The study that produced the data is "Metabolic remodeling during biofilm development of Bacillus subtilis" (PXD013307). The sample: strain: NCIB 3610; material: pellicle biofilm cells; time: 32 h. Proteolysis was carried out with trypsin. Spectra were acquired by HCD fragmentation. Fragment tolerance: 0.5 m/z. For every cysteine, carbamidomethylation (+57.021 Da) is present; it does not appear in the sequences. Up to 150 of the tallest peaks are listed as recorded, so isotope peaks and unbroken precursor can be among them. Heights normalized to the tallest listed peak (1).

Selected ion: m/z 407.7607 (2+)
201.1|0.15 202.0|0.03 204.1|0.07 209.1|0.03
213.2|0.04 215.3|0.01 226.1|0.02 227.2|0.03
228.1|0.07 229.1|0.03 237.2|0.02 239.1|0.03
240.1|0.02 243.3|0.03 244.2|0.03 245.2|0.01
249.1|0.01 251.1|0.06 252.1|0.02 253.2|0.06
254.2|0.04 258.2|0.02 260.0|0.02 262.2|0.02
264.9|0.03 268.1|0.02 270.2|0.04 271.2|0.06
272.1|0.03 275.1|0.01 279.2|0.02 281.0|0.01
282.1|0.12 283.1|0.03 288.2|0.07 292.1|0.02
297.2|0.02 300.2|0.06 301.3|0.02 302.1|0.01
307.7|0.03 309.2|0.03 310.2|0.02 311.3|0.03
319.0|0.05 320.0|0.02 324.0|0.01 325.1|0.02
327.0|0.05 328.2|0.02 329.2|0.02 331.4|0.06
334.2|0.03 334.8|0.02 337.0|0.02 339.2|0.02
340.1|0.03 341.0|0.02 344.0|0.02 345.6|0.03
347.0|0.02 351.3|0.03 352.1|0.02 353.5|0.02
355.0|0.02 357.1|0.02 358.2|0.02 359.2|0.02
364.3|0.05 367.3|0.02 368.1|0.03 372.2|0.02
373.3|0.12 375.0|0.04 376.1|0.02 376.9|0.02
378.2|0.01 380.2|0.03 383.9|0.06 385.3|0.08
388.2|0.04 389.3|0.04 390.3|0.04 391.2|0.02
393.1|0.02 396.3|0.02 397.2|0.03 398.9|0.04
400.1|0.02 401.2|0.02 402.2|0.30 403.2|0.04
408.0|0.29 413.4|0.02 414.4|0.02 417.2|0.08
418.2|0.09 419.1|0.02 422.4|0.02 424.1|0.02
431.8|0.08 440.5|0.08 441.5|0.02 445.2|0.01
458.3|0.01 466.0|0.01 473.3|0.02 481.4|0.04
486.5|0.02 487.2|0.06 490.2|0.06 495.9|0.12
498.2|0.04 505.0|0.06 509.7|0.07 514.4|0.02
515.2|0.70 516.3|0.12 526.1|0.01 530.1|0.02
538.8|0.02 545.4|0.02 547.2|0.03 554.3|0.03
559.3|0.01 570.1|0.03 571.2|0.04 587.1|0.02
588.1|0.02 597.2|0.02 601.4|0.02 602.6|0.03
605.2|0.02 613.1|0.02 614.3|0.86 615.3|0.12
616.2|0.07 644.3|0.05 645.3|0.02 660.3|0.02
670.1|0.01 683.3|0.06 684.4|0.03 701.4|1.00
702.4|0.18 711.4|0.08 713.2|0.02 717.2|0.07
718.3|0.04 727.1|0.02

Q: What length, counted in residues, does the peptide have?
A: The peptide is 7 residues long.

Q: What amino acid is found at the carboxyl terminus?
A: Arginine, R.

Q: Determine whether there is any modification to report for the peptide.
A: No, there is none to report.

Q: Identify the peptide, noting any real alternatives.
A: LSVINLR, probability 95%

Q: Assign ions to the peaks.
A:
201.1 → b2
282.1 → b3-H2O
288.2 → y2
300.2 → b3
402.2 → y3
403.2 → y3 isotope
515.2 → y4
516.3 → y4 isotope
614.3 → y5
615.3 → y5 isotope
701.4 → y6
702.4 → y6 isotope

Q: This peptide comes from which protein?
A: Uncharacterized protein YtbQ (ytbQ, P53560), residues 163 to 169.